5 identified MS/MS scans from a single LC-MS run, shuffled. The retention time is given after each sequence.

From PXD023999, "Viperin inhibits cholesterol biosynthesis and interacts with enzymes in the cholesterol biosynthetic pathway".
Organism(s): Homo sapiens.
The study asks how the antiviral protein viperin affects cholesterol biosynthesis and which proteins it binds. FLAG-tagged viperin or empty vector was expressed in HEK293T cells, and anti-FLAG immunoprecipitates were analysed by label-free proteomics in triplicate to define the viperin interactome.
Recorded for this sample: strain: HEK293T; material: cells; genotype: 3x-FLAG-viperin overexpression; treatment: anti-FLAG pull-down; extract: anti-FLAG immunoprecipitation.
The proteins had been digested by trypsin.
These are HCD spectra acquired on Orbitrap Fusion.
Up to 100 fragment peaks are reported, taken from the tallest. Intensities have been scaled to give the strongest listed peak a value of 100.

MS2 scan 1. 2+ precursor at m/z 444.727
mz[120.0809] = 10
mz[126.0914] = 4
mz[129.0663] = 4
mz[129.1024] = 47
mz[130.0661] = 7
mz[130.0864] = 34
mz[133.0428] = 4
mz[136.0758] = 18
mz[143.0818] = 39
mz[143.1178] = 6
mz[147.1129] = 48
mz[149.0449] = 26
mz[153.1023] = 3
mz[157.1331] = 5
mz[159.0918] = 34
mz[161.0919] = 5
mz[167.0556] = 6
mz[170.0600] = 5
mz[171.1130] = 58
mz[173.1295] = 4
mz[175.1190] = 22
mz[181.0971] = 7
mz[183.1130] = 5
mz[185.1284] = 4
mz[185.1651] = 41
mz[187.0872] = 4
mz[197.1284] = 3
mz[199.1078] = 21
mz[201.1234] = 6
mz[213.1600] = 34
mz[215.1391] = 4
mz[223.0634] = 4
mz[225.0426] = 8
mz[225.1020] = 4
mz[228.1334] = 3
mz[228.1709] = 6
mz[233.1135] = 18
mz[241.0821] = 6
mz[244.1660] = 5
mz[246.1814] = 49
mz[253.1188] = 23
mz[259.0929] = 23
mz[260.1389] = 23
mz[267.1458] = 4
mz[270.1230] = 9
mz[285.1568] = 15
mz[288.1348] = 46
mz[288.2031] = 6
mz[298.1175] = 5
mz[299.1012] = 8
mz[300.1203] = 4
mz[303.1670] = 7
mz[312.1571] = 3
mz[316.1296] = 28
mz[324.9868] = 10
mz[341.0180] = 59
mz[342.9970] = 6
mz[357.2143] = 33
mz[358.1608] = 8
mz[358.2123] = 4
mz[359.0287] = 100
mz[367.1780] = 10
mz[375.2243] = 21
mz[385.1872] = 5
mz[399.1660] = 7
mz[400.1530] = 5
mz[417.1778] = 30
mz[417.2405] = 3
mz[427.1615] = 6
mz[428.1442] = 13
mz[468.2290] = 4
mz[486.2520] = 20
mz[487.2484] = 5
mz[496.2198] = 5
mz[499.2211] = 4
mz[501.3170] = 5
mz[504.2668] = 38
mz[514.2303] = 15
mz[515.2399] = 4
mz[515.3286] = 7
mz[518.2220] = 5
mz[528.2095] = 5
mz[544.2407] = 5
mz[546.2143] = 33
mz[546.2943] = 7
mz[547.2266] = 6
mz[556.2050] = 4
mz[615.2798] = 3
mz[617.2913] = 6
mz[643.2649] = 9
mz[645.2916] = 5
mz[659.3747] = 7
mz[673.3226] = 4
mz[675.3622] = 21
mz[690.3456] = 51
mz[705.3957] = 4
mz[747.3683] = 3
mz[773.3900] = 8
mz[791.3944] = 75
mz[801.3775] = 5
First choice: PTWEEVK
Reliability: 0.99
Marked peaks:
mz,ion
791.3944,y6
171.1130,a2
690.3456,y5
246.1814,y2
147.1129,y1
129.1024,y1-H2O
504.2668,y4
130.0864,y1-NH3
159.0918,imm(W)
357.2143,y3-H2O
417.1778,int(TWE)
199.1078,b2
375.2243,y3
486.2520,y4-H2O
514.2303,b4
367.1780,b3-H2O
358.1608,int(EEV)
773.3900,y6-H2O
399.1660,int(TWE-H2O)
181.0971,b2-H2O
228.1709,y2-H2O
544.2407,int(WEEV)
496.2198,b4-H2O
385.1872,b3
673.3226,y5-NH3
tR = 56.8 min

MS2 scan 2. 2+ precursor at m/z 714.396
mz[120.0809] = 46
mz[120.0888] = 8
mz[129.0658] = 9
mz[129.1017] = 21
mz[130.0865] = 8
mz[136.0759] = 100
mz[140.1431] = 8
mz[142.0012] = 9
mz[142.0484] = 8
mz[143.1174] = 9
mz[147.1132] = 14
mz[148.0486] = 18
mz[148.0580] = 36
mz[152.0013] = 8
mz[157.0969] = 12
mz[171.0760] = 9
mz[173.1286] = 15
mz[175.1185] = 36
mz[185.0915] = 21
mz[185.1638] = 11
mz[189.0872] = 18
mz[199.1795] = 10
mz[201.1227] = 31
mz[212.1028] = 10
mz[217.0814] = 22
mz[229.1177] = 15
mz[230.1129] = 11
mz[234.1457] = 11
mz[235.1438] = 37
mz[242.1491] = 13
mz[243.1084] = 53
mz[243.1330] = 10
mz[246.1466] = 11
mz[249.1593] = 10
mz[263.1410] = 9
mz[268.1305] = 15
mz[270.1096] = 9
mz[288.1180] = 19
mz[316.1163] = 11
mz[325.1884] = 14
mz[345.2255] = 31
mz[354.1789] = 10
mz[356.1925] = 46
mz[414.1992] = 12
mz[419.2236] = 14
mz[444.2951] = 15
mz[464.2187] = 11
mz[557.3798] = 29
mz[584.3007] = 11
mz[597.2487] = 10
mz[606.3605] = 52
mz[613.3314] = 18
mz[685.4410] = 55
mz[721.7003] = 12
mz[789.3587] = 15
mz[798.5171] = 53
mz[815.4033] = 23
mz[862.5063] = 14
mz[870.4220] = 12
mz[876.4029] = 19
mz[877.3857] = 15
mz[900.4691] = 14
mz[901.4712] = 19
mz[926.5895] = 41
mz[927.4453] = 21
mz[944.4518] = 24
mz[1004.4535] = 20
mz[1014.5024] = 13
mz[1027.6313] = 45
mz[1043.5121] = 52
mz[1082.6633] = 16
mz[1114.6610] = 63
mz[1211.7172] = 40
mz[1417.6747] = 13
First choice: TDPSTQLQLVGIR
Reliability: 0.99
Marked peaks:
mz,ion
1114.6610,y10
685.4410,y6
798.5171,y7
606.3605,y11++
1027.6313,y9
926.5895,y8
1211.7172,y11
175.1185,y1
345.2255,y3
557.3798,y5
217.0814,b2
189.0872,a2
444.2951,y4
414.1992,int(PSTQ)
tR = 105.5 min

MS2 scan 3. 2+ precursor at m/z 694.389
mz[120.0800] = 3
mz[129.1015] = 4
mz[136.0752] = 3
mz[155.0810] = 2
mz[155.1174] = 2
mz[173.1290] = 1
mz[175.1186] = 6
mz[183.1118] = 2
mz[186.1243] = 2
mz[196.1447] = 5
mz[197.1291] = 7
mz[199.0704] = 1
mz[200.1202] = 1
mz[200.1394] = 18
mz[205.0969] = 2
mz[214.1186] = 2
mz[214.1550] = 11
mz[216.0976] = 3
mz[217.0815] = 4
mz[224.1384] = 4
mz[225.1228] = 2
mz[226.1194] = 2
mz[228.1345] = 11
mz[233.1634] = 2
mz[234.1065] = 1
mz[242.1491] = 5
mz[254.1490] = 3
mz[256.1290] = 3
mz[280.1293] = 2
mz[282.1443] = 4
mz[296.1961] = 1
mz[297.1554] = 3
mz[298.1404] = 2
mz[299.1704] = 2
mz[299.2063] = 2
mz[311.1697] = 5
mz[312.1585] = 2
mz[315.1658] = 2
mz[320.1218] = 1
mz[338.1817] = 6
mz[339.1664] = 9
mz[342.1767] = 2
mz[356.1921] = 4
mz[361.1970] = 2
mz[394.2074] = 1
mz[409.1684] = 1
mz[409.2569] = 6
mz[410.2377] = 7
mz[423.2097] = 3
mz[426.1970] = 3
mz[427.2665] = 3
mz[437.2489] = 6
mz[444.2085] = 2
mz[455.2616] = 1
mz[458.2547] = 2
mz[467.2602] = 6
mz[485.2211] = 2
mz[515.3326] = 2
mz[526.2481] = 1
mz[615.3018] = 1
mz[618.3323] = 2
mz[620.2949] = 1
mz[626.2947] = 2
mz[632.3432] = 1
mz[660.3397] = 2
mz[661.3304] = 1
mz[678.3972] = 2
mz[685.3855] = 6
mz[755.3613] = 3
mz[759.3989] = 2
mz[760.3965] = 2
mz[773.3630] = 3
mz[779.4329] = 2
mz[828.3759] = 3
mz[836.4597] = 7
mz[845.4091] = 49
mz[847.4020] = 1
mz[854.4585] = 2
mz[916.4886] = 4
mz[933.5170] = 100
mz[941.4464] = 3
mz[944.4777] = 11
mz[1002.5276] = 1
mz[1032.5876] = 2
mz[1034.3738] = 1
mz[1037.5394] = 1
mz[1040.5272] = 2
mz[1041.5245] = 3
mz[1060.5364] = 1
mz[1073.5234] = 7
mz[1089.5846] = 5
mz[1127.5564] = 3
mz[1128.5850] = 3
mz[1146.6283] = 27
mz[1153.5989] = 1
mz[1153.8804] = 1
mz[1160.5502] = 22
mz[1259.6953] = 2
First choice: QLGGVPGTYQLVR
Reliability: 0.99
Marked peaks:
mz,ion
933.5170,y8
1146.6283,y11
214.1550,a2
228.1345,int(LGG)
339.1664,b4-NH3
836.4597,y7
197.1291,int(VP)
437.2489,b5-H2O
467.2602,y8++
175.1186,y1
685.3855,precursor-H2O++
338.1817,b4-H2O
311.1697,int(GGVP)
242.1491,b2
1089.5846,y10
916.4886,y8-NH3
356.1921,b4
224.1384,b2-H2O
282.1443,b3-NH3
254.1490,int(GVP)
427.2665,a5
136.0752,imm(Y)
256.1290,int(PGT)
225.1228,b2-NH3
458.2547,y8-H2O++
779.4329,y6
299.1704,b3
1032.5876,y9
155.0810,int(PG)
1259.6953,y12
678.3972,y5
515.3326,y4
214.1186,int(GGV)
455.2616,b5
tR = 91.8 min

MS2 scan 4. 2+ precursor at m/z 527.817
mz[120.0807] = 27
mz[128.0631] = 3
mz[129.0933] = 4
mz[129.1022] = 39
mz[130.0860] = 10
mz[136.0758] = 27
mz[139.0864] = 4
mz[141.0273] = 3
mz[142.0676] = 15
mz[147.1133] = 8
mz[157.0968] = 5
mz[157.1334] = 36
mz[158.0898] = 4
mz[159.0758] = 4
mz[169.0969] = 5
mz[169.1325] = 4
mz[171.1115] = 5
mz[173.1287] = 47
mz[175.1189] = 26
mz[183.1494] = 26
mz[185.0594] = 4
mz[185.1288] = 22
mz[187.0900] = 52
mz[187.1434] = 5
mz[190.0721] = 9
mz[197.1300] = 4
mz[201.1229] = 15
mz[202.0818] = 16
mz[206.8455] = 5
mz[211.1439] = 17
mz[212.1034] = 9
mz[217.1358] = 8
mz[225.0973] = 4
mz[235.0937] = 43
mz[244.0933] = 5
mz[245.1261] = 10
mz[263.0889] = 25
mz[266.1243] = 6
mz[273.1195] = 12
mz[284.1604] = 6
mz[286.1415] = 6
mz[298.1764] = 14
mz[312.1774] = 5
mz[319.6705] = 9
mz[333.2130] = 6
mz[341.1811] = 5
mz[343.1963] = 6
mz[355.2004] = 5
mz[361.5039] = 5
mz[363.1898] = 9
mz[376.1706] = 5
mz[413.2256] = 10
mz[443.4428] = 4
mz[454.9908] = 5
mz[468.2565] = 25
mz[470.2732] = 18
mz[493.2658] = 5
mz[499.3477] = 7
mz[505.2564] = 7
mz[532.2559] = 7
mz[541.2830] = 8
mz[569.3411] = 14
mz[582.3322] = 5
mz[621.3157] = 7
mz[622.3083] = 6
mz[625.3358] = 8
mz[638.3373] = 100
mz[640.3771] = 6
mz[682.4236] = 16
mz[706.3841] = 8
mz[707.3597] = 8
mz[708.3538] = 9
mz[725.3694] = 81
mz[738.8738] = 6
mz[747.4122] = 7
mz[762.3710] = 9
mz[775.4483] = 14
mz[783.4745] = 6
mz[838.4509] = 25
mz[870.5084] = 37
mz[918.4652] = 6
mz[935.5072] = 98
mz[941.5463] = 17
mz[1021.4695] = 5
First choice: LASTLVHSVK
Reliability: 0.99
Marked peaks:
mz,ion
129.1022,y1-H2O
870.5084,y8
157.1334,a2
185.1288,b2
470.2732,y4
941.5463,y9
682.4236,y6
569.3411,y5
130.0860,y1-NH3
147.1133,y1
333.2130,y3
783.4745,y7
355.2004,b4-H2O
tR = 67.4 min

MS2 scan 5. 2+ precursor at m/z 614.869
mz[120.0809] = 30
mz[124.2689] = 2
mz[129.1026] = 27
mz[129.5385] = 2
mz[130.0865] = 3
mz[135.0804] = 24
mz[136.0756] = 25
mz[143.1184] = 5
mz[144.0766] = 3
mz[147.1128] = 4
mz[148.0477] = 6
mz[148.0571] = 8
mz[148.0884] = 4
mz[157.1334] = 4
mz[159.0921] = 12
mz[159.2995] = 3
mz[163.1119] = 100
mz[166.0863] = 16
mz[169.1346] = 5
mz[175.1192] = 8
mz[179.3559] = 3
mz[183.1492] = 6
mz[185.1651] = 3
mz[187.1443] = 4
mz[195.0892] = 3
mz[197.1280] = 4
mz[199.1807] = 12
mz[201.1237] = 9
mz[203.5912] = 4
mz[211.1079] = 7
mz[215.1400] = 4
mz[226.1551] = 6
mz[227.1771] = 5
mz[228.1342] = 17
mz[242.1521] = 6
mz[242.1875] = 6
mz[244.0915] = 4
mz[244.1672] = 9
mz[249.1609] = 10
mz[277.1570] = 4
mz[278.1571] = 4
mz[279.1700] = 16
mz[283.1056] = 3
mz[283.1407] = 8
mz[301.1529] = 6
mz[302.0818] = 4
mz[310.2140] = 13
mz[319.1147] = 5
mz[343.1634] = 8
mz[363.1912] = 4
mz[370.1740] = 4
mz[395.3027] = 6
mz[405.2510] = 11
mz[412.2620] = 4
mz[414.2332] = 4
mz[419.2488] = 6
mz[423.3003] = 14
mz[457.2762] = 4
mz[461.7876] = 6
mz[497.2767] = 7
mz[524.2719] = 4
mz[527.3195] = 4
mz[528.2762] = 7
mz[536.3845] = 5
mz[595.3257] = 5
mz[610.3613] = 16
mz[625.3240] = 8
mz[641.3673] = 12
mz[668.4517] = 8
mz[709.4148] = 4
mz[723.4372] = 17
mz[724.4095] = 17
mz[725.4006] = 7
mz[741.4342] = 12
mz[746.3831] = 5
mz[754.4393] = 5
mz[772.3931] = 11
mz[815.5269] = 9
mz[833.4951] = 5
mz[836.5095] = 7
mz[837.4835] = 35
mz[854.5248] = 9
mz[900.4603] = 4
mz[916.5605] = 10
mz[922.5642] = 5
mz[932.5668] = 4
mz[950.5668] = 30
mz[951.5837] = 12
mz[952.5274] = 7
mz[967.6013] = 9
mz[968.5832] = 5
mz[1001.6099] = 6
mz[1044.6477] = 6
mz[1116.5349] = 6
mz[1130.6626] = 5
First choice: VQDGKPVILLF
Reliability: 0.99
Marked peaks:
mz,ion
837.4835,b8
950.5668,b9
120.0809,imm(F)
724.4095,b7
228.1342,b2
279.1700,y2
166.0863,y1
310.2140,int(PVI)
343.1634,b3
625.3240,b6
528.2762,b5
211.1079,b2-NH3
1001.6099,y9
419.2488,b8++
301.1529,int(DGK)
536.3845,int(PVILL)
932.5668,b9-H2O
tR = 127.2 min